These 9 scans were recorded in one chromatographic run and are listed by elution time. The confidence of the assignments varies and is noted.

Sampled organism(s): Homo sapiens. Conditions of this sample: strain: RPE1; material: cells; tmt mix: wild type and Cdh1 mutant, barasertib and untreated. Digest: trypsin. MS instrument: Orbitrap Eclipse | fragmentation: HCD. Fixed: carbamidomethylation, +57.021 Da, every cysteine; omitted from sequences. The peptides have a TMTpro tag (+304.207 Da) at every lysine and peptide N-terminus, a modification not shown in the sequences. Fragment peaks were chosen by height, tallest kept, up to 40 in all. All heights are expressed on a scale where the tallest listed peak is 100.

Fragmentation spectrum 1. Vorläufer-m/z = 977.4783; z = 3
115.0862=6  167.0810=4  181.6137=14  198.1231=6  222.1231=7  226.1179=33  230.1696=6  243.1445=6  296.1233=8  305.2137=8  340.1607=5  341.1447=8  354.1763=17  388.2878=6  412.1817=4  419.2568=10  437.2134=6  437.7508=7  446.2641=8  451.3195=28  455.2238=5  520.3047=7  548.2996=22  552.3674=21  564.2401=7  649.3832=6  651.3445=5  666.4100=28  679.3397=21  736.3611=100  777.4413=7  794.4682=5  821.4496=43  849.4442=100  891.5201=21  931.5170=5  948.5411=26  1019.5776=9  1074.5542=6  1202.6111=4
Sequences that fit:
  NEMGIPQQTTS[Phospho]PENAGPQNTK: 0.80
  NEMGIPQQTT[Phospho]SPENAGPQNTK: 0.10
  NEMGIPQQT[Phospho]TSPENAGPQNTK: 0.10
Fragment ions, taking the likeliest candidate:
- y1+, 451.3195
- y2+, 552.3674
- y3+, 666.4100
- y4+, 794.4682
- y5+, 891.5201
- y5++, 446.2641
- y6+, 948.5411
- y7+, 1019.5776
- b1+, 419.2568
- b2+, 548.2996
- b3+, 679.3397
- b4+, 736.3611
- b5+, 849.4442
- b7+, 1074.5542
- b8+, 1202.6111
- y3-NH3+, 649.3832
- y4-NH3+, 777.4413
- y5-NH3++, 437.7508
- y6-NH3+, 931.5170
- a2+, 520.3047
- a3+, 651.3445
- a5+, 821.4496
- int PQ-CO, 198.1231
- int PQ, 226.1179
- int PQN, 340.1607
- int PEN, 341.1447
- int PQQ, 354.1763
- int PENA, 412.1817
- int PQQT, 455.2238
- tag ion, 305.2137

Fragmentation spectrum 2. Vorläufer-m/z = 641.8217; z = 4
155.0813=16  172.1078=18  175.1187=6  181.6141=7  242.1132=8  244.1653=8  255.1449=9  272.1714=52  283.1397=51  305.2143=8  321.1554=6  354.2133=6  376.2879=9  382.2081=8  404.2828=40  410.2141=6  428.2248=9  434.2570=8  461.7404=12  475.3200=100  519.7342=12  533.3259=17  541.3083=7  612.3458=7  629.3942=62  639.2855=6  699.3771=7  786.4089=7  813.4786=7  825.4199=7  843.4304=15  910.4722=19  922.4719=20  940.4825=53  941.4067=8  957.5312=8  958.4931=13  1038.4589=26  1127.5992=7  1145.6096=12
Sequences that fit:
  VAPGPSSGSTPGQVPGSSALSS[Phospho]PR: 0.85
  VAPGPSSGSTPGQVPGSSALS[Phospho]SPR: 0.10
Fragment ions, taking the likeliest candidate:
- y1+, 175.1187
- y2+, 272.1714
- y5+, 639.2855
- y9+, 941.4067
- y10+, 1038.4589
- y10++, 519.7342
- b1+, 404.2828
- b2+, 475.3200
- b4+, 629.3942
- b6+, 813.4786
- b8+, 957.5312
- b10+, 1145.6096
- y2-NH3+, 255.1449
- y4-H3PO4+, 428.2248
- y5-H3PO4+, 541.3083
- y6-H3PO4+, 612.3458
- y7-H3PO4+, 699.3771
- y8-H3PO4+, 786.4089
- y9-H3PO4+, 843.4304
- y10-H3PO4+, 940.4825
- b10-H2O+, 1127.5992
- a1+, 376.2879
- int PG, 155.0813
- int GPS, 242.1132
- int PGQ, 283.1397
- int PGQV, 382.2081
- tag ion, 305.2143

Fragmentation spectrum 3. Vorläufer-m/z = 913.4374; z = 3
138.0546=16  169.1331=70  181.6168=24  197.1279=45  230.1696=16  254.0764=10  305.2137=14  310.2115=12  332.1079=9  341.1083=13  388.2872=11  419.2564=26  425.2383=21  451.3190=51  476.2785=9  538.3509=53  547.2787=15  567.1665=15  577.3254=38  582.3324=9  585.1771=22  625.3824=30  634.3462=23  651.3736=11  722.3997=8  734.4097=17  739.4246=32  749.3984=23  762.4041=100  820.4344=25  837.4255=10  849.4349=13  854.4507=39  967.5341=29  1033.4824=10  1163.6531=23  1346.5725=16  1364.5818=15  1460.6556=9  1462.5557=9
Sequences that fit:
  NGTGQSS[Phospho]DSEDLPVLDNSSK: 0.70
  NGTGQSSDS[Phospho]EDLPVLDNSSK: 0.25
Fragment ions, taking the likeliest candidate:
- y1+, 451.3190
- y2+, 538.3509
- y3+, 625.3824
- y4+, 739.4246
- y5+, 854.4507
- y6+, 967.5341
- y8+, 1163.6531
- y8++, 582.3324
- b1+, 419.2564
- b2+, 476.2785
- b3+, 577.3254
- b4+, 634.3462
- b5+, 762.4041
- b6+, 849.4349
- b11+, 1462.5557
- y4-NH3+, 722.3997
- y5-NH3+, 837.4255
- b8-H3PO4+, 1033.4824
- b11-H3PO4+, 1364.5818
- a5+, 734.4097
- int PV-CO, 169.1331
- int PV, 197.1279
- int LPV, 310.2115
- int DSE, 332.1079
- int DLPV, 425.2383
- tag ion, 305.2137

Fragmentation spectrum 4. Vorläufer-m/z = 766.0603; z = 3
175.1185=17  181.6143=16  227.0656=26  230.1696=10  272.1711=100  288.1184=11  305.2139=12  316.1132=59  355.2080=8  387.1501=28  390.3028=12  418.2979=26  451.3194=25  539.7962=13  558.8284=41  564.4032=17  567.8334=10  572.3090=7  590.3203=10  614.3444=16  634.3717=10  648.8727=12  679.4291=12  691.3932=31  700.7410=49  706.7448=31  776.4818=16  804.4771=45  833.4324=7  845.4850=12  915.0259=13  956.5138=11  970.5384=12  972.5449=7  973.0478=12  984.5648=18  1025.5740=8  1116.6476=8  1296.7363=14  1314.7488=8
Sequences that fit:
  ISEGLPT[Phospho]PTKMT[Phospho]PR: 0.95
  ISEGLPT[Phospho]PT[Phospho]KMTPR: 0.05
Fragment ions, taking the likeliest candidate:
- y1+, 175.1185
- y2+, 272.1711
- b1+, 418.2979
- b3+, 634.3717
- b4+, 691.3932
- b5+, 804.4771
- y3-H3PO4+, 355.2080
- y7-H3PO4+, 1116.6476
- y7-H3PO4++, 558.8284
- b7-H3PO4+, 984.5648
- a1+, 390.3028
- a5+, 776.4818
- tag ion, 305.2139

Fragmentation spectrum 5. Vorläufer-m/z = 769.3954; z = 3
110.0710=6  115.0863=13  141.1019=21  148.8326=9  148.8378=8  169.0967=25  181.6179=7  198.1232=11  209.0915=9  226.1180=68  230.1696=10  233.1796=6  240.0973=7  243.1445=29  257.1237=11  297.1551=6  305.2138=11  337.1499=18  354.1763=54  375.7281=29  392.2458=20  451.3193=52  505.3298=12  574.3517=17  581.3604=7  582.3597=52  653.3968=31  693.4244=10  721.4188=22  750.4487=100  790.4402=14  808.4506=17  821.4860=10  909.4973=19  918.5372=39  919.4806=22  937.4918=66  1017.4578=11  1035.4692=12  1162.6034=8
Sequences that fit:
  SLS[Phospho]FSEPQQPAPAMK: 0.90
  SLSFS[Phospho]EPQQPAPAMK: 0.05
Fragment ions, taking the likeliest candidate:
- y1+, 451.3193
- y2+, 582.3597
- y3+, 653.3968
- y4+, 750.4487
- y4++, 375.7281
- y5+, 821.4860
- y6+, 918.5372
- b1+, 392.2458
- b2+, 505.3298
- b6+, 1035.4692
- b3-H3PO4+, 574.3517
- b4-H3PO4+, 721.4188
- b5-H3PO4+, 808.4506
- b6-H3PO4+, 937.4918
- b6-H2O+, 1017.4578
- b8-H3PO4+, 1162.6034
- int PA-CO, 141.1019
- int PA, 169.0967
- int PQ-CO, 198.1232
- int PQ, 226.1180
- int QQ, 257.1237
- int QPA, 297.1551
- int PQQ, 354.1763
- tag ion, 305.2138

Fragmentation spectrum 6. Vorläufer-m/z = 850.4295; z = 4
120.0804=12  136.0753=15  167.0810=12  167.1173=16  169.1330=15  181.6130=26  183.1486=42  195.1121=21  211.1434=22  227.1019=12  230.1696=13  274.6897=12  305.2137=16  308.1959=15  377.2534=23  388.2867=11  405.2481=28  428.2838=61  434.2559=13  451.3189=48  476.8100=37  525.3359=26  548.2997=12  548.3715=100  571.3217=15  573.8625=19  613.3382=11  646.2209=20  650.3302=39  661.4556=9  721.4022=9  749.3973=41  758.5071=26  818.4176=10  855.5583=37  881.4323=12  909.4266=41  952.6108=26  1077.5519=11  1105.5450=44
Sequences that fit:
  ESEVCPVPTNS[Phospho]PS[Phospho]PPPLPPPPPLPK: 0.80
  ESEVCPVPT[Phospho]NS[Phospho]PSPPPLPPPPPLPK: 0.10
  ESEVCPVPT[Phospho]NSPS[Phospho]PPPLPPPPPLPK: 0.05
Fragment ions, taking the likeliest candidate:
- y1+, 451.3189
- y2+, 548.3715
- y2++, 274.6897
- y3+, 661.4556
- y4+, 758.5071
- y5+, 855.5583
- y5++, 428.2838
- y6+, 952.6108
- y6++, 476.8100
- y7++, 525.3359
- y8++, 573.8625
- b1+, 434.2559
- b3+, 650.3302
- b4+, 749.3973
- b5+, 909.4266
- b7+, 1105.5450
- a4+, 721.4022
- a5+, 881.4323
- a7+, 1077.5519
- int PP-CO, 167.1173
- int PL-CO, 183.1486
- int PP, 195.1121
- int PL, 211.1434
- int PPL, 308.1959
- int PPPL, 405.2481
- tag ion, 305.2137

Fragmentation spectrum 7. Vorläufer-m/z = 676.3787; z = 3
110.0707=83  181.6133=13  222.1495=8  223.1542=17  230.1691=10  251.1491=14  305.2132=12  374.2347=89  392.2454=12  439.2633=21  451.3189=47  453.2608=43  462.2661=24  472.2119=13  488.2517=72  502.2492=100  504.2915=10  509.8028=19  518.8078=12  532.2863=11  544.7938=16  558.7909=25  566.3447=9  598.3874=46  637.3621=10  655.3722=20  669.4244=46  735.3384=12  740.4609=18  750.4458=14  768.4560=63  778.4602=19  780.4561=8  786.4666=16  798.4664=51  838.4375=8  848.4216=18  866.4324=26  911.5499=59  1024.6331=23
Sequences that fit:
  S[Phospho]PPSLHLLEAFK: 0.99
Fragment ions:
- y1+, 451.3189
- y2+, 598.3874
- y3+, 669.4244
- y4+, 798.4664
- y5+, 911.5499
- y6+, 1024.6331
- y11++, 778.4602
- b1+, 472.2119
- b5+, 866.4324
- b6++, 502.2492
- b7++, 558.7909
- y4-H2O+, 780.4561
- b4-H3PO4+, 655.3722
- b4-H2O+, 735.3384
- b5-H3PO4+, 768.4560
- b5-H2O+, 848.4216
- b6-H3PO4++, 453.2608
- b7-H3PO4++, 509.8028
- b8-H3PO4++, 566.3447
- a5+, 838.4375
- int LH-CO, 223.1542
- int LH, 251.1491
- int PPSLH, 532.2863
- H immonium, 110.0707
- tag ion, 305.2132

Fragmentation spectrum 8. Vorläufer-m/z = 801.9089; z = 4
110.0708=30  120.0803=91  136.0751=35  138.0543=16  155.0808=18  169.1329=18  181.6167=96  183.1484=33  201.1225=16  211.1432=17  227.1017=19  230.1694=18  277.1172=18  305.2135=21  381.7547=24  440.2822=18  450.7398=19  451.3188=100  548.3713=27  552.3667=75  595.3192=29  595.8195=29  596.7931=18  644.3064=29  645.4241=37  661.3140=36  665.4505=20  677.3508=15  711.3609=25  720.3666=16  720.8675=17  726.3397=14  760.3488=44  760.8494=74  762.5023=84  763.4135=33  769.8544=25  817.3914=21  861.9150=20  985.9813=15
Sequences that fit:
  RISACLS[Phospho]DYSLASDSGVFEPLTK: 0.65
  RIS[Phospho]ACLSDYSLASDSGVFEPLTK: 0.20
Fragment ions, taking the likeliest candidate:
- y1+, 451.3188
- y2+, 552.3667
- y3+, 665.4505
- y4+, 762.5023
- y4++, 381.7547
- b8++, 644.3064
- b8-H3PO4++, 595.3192
- b10-H3PO4++, 720.3666
- b10-H2O++, 760.3488
- int PL-CO, 183.1484
- int IS, 201.1225
- int PL, 211.1432
- int EP, 227.1017
- int FE, 277.1172
- F immonium, 120.0803
- Y immonium, 136.0751
- tag ion, 305.2135
- b8-H3PO4++ M+1, 595.8195
- b10-H3PO4++ M+1, 720.8675
- b10-H2O++ M+1, 760.8494

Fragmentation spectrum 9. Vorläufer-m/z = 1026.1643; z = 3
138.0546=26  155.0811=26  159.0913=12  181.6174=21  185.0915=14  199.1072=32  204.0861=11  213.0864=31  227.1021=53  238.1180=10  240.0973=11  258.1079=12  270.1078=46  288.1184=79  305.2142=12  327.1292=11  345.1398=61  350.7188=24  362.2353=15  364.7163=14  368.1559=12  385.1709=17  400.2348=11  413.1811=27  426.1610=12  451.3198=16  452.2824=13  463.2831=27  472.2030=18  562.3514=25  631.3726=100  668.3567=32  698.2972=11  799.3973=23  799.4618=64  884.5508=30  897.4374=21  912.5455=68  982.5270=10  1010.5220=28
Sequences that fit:
  GTVS[Phospho]PALPTGESPEWVQEQGALLGPDG: 0.90
Fragment ions:
- y3+, 288.1184
- y4+, 345.1398
- b1+, 362.2353
- b2+, 463.2831
- b3+, 562.3514
- b6+, 897.4374
- b7+, 1010.5220
- y3-H2O+, 270.1078
- y4-H2O+, 327.1292
- b4-H3PO4+, 631.3726
- b6-H3PO4+, 799.4618
- b7-H3PO4+, 912.5455
- a7+, 982.5270
- int GP, 155.0811
- int SP, 185.0915
- int PT, 199.1072
- int PD, 213.0864
- int PE, 227.1021
- int QE-H2O, 240.0973
- int QE, 258.1079
- int PTGE, 385.1709
- int PEW, 413.1811
- int PTGES, 472.2030
- W immonium, 159.0913
- tag ion, 305.2142